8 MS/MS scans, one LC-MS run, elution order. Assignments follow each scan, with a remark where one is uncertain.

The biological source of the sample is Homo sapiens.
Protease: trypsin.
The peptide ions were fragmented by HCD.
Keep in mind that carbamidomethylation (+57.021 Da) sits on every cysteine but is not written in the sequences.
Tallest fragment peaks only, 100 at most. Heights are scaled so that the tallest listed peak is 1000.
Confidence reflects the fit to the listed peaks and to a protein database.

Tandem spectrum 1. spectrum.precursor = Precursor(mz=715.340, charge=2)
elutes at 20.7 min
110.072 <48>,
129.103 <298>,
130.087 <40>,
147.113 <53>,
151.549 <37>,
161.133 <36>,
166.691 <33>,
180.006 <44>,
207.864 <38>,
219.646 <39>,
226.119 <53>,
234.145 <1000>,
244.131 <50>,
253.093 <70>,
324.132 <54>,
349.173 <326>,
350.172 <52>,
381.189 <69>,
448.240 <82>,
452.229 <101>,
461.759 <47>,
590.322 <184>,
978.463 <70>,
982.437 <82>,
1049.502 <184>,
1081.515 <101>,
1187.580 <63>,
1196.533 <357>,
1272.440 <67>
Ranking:
1. KDHAEMQAAVDSK - confident
Matched intensity: 88% | Source protein: Disabled homolog 2-interacting protein (DAB2IP, Q5VWQ8)
Annotated peaks:
ion	m/z
y1 +K	147.11
y2 +S	234.15
y3 +D	349.17
y4 +V	448.24
y6 +AA	590.32
y9 +EMQ	978.46
y10 +A	1049.50
b2 +KD	244.13
b3 +H	381.19
b4 +A	452.23
b9	982.44
b10 +V	1081.52
b11 +D	1196.53
y1-18	129.10
y1-17	130.09
b2-18	226.12
int. DH	253.09
int. DHA	324.13
imm(H)	110.07

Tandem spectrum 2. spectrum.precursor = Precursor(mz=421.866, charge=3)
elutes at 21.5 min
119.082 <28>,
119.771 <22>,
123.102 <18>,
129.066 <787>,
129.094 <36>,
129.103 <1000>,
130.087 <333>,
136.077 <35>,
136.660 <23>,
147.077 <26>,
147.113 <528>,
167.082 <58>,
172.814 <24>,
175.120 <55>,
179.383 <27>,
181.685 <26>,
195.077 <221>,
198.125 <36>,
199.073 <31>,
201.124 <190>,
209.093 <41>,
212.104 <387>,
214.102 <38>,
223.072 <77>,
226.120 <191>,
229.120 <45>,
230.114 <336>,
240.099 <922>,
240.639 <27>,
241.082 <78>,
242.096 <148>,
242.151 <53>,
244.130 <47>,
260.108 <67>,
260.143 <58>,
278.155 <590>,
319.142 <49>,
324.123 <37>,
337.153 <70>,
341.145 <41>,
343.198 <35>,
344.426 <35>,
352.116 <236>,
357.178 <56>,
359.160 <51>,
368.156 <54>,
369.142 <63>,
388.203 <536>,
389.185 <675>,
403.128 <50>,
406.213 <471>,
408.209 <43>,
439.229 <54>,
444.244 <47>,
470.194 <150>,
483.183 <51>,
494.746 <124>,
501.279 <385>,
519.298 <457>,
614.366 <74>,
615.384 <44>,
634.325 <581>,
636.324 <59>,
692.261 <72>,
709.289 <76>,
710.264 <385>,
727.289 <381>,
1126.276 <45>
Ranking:
1. QQ(deam)EDKDIQMK - possible
2. Q(deam)QEDKDIQMK - possible
Source protein: Disabled homolog 2-interacting protein (DAB2IP, Q5VWQ8)
Annotated peaks for the leading candidate:
ion	m/z
y1 +K	147.11
y2 +M	278.16
y3 +Q	406.21
y4 +I	519.30
y5 +D	634.33
y7^2+ +DK	439.23
y1-18	129.10
y1-17	130.09
y2-18	260.14
y3-18	388.20
y3-17	389.19
y8-18^2+	494.75
b2-18	240.10
b2-17	241.08
b3-18	369.14
b6-18	727.29
a2	230.11
a3	359.16
int. DI-28	201.12
int. DI	229.12
int. IQ	242.15
int. DK	244.13
int. QM	260.11
int. DIQ	357.18

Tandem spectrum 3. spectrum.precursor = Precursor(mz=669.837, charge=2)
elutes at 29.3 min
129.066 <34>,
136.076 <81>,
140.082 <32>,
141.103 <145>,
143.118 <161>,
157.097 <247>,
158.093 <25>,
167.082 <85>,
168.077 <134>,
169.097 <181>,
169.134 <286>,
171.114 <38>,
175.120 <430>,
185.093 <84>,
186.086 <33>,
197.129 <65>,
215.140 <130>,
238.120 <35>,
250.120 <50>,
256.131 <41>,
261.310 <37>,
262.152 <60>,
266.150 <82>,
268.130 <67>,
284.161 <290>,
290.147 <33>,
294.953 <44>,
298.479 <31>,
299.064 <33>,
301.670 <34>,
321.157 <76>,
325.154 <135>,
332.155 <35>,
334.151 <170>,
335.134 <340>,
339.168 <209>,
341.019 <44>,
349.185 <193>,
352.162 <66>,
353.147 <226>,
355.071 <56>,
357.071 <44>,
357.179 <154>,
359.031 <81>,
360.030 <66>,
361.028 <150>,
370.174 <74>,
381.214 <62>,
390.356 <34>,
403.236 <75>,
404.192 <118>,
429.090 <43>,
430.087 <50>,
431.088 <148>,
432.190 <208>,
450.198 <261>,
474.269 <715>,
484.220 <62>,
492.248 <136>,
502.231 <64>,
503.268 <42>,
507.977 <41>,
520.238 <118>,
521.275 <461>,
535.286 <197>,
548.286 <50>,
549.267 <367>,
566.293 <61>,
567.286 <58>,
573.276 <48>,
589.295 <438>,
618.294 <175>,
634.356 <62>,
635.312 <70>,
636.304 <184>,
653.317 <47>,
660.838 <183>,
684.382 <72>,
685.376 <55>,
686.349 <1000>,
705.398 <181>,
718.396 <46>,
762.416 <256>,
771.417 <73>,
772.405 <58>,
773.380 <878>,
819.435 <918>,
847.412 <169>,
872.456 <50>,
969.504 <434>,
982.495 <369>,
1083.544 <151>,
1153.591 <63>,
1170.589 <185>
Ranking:
1. QGPSPVSPN(deam)ALDR - confident
Matched intensity: 49% | Source protein: Disabled homolog 2-interacting protein (DAB2IP, Q5VWQ8)
Annotated peaks:
ion	m/z
y1 +R	175.12
y2 +D	290.15
y3 +L	403.24
y4 +A	474.27
y5 +N(deam)	589.30
y6 +P	686.35
y7 +S	773.38
y8 +V	872.46
y9 +P	969.50
y11 +PS	1153.59
b2 +QG	186.09
b4 +PS	370.17
b6 +PV	566.29
b2-18	168.08
b4-18	352.16
b4-17	353.15
b5-17	450.20
b6-18	548.29
b6-17	549.27
b7-18	635.31
b7-17	636.30
a2	158.09
precursor-18^2+	660.84
int. PS-28	157.10
int. PS-18	167.08
int. PV-28	169.13
int. PS	185.09
int. PV	197.13
int. SPV-18	266.15
int. SPV	284.16
int. GPSP	339.17
int. PSPV	381.21

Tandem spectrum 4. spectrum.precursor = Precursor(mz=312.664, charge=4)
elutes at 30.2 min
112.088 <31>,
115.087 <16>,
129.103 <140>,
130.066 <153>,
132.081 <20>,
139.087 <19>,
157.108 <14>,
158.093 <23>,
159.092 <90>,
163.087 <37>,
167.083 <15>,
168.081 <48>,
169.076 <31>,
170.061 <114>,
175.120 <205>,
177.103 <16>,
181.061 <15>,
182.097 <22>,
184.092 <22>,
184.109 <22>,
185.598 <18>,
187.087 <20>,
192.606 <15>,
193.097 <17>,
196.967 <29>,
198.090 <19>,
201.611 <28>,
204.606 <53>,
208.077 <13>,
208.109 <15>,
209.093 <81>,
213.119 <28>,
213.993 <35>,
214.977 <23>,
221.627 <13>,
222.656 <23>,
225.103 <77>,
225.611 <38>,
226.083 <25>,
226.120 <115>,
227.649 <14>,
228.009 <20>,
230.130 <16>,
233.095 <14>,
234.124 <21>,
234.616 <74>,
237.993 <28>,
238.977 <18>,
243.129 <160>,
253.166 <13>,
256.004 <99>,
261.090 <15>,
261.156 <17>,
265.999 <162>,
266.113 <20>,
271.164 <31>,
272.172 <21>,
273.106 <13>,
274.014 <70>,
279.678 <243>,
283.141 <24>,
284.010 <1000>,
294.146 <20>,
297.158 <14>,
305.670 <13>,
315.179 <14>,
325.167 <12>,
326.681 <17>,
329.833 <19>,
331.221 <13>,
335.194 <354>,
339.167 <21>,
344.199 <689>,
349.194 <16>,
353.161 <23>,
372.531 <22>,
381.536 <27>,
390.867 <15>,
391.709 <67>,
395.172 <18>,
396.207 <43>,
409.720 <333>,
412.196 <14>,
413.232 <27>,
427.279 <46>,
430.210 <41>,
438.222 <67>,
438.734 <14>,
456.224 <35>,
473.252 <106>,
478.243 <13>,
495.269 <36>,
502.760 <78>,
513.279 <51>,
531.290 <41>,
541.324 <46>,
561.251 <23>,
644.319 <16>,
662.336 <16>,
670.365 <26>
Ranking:
1. DKWMENLRR - confident
Matched intensity: 40%
Annotated peaks:
ion	m/z
y1 +R	175.12
y2 +R	331.22
y3^2+ +L	222.66
y4^2+ +N	279.68
y5^2+ +E	344.20
y6^2+ +M	409.72
y7^2+ +W	502.76
b3 +DKW	430.21
b4 +M	561.25
y1-18	157.11
y1-17	158.09
y3-17	427.28
y4-17	541.32
y4-17^2+	271.16
y5-17	670.37
y5-18^2+	335.19
b2-18	226.12
b3-18	412.20
int. ENLR	513.28
imm(R-17)	112.09
imm(W)	159.09

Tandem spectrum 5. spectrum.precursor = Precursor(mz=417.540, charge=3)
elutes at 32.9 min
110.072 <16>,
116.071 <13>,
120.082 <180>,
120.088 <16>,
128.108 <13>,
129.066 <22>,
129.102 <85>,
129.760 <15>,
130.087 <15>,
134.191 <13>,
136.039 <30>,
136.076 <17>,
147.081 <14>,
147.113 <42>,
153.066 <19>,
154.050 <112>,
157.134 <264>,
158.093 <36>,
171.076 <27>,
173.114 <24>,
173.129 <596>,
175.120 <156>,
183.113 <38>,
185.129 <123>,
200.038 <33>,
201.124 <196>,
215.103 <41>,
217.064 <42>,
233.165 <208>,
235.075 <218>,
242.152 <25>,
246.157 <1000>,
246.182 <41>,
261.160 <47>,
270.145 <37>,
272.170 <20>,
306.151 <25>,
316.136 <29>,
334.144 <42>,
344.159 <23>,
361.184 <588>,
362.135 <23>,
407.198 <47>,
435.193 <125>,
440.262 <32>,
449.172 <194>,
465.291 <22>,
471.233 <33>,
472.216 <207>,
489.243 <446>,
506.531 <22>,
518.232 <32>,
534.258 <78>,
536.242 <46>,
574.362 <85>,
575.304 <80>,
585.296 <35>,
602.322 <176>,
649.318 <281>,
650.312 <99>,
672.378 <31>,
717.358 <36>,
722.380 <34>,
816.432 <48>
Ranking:
1. SLSM(ox)VDLQDAR - confident
Matched intensity: 67% | Source protein: Disabled homolog 2-interacting protein (DAB2IP, Q5VWQ8)
Annotated peaks:
ion	m/z
y1 +R	175.12
y2 +A	246.16
y3 +D	361.18
y4 +Q	489.24
y5 +L	602.32
y6 +D	717.36
y7 +V	816.43
b2 +SL	201.12
b4 +SM(ox)	435.19
b5 +V	534.26
y1-17	158.09
y3-17	344.16
y4-18	471.23
y4-17	472.22
y5-17	585.30
b2-18	183.11
b3-18	270.15
a2	173.13
a4	407.20
int. VD	215.10
int. SM(ox)-18	217.06
int. SM(ox)	235.08
int. LQ	242.15
int. SM(ox)V-18	316.14
int. SM(ox)V	334.14
int. SM(ox)VD	449.17

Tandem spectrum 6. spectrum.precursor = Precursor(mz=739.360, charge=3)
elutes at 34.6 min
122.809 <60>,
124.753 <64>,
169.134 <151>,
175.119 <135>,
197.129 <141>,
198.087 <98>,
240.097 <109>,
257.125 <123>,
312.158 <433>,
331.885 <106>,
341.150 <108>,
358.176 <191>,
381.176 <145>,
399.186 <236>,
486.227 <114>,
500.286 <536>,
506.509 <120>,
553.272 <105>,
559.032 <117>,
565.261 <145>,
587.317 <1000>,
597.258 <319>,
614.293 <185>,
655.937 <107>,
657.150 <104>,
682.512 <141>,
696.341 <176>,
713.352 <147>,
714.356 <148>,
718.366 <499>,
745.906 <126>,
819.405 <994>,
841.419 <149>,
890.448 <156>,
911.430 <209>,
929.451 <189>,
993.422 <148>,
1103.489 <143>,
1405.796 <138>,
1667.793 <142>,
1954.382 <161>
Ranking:
1. QQTQQVQSPVDSATMSPVER - confident
Matched intensity: 71% | Source protein: Ras GTPase-activating protein nGAP (RASAL2, Q9UJF2)
Annotated peaks:
ion	m/z
y1 +R	175.12
y4 +PVE	500.29
y5 +S	587.32
y6 +M	718.37
y7 +T	819.41
y8 +A	890.45
b2 +QQ	257.13
b3 +T	358.18
b4 +Q	486.23
b5 +Q	614.29
b6 +V	713.35
b7 +Q	841.42
b2-17	240.10
b3-17	341.15
b5-17	597.26
b6-17	696.34
b8-17	911.43
int. PV-28	169.13
int. PV	197.13
int. PVD	312.16
int. SPVD	399.19

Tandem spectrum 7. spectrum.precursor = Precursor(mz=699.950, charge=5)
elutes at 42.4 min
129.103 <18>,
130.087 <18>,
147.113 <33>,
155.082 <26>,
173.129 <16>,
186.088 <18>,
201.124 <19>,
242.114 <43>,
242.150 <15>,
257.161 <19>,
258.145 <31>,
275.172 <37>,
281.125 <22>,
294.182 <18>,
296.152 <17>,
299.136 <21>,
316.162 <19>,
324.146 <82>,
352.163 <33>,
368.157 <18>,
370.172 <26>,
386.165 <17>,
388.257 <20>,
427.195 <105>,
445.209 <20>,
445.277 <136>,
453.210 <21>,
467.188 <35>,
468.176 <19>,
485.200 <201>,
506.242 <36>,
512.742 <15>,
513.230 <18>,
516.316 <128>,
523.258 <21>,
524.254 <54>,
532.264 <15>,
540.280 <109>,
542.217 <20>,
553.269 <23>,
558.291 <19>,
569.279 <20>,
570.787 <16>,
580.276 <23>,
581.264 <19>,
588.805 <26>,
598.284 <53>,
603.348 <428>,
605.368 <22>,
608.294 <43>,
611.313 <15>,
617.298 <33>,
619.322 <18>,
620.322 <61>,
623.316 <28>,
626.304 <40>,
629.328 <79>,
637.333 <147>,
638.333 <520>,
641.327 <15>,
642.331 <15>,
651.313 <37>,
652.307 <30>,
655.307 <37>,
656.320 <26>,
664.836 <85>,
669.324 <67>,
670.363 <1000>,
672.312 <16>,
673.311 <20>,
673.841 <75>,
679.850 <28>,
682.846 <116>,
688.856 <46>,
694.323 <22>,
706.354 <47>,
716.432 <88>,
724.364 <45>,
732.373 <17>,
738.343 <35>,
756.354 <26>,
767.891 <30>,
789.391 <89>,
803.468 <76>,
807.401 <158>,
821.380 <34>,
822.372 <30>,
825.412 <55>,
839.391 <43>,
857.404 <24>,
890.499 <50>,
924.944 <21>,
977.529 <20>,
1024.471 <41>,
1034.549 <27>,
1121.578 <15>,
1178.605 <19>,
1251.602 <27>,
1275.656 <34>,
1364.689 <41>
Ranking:
1. DVHTALSTPGSGQLPGTNDLASTPGSGSSSISAGLQK - confident
Matched intensity: 60% | Source protein: Disabled homolog 2-interacting protein (DAB2IP, Q5VWQ8)
Annotated peaks:
ion	m/z
y1 +K	147.11
y2 +Q	275.17
y3 +L	388.26
y4 +G	445.28
y5 +A	516.32
y6 +S	603.35
y7 +I	716.43
y8 +S	803.47
y9 +S	890.50
y10 +S	977.53
y11 +G	1034.55
y12 +S	1121.58
y13 +G	1178.61
y14 +P	1275.66
y14^2+	638.33
y15^2+ +T	688.86
y16^2+ +S	732.37
y17^2+ +A	767.89
b3 +DVH	352.16
b4 +T	453.21
b6 +AL	637.33
b7 +S	724.36
b8 +T	825.41
b13	1251.60
b13^2+	626.30
b14 +L	1364.69
b14^2+	682.85
b19^2+	924.94
y1-18	129.10
y1-17	130.09
y2-18	257.16
y2-17	258.15
y14-18^2+	629.33
y15-18^2+	679.85
b5-18	506.24
b6-18	619.32
b7-18	706.35
b8-18	807.40
b12-18^2+	553.27
b13-18^2+	617.30
b14-18^2+	673.84
int. PG	155.08
int. LS-28	173.13
int. GQ	186.09
int. LS	201.12
int. PGS	242.11
int. QL	242.15
int. PGSG	299.14
int. PGTN	370.17
int. PGSGS	386.17
int. PGSGQ	427.20
int. PGTND	485.20
int. PGSGQL	540.28
int. PGTNDL	598.28

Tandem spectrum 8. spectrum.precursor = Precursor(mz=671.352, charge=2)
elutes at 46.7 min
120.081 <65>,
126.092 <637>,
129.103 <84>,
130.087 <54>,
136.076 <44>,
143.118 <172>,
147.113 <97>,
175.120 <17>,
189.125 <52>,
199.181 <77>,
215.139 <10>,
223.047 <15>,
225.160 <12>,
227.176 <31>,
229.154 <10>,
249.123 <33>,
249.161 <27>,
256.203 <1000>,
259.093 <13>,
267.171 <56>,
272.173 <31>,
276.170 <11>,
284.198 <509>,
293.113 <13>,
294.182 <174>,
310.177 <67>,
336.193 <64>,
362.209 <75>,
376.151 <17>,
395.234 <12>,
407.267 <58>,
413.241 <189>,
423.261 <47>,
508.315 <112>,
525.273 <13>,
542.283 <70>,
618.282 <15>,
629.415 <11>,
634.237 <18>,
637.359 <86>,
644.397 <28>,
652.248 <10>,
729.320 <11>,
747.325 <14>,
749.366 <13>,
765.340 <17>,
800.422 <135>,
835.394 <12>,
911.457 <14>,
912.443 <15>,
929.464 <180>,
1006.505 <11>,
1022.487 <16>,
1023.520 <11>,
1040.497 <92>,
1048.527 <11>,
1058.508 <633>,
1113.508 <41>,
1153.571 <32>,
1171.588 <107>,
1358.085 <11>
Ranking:
1. (ac)-KLEEYETLFK - likely
2. K(ac)LEEYETLFK - unlikely
Source protein: Disabled homolog 2-interacting protein (DAB2IP, Q5VWQ8)
Annotated peaks for the leading candidate:
ion	m/z
y1 +K	147.11
y2 +F	294.18
y3 +L	407.27
y4 +T	508.32
y5 +E	637.36
y6 +Y	800.42
y7 +E	929.46
y8 +E	1058.51
y9 +L	1171.59
b2 +(ac)-KL	284.20
b3 +E	413.24
b4 +E	542.28
b8	1048.53
y1-18	129.10
y1-17	130.09
y2-18	276.17
y5-18^2+	310.18
y7-18	911.46
y7-17	912.44
y8-18	1040.50
b2-17	267.17
b3-18	395.23
a1	143.12
a2	256.20
int. TL	215.14
int. EE	259.09
int. EY	293.11
int. TLF	362.21
imm(F)	120.08
imm(Y)	136.08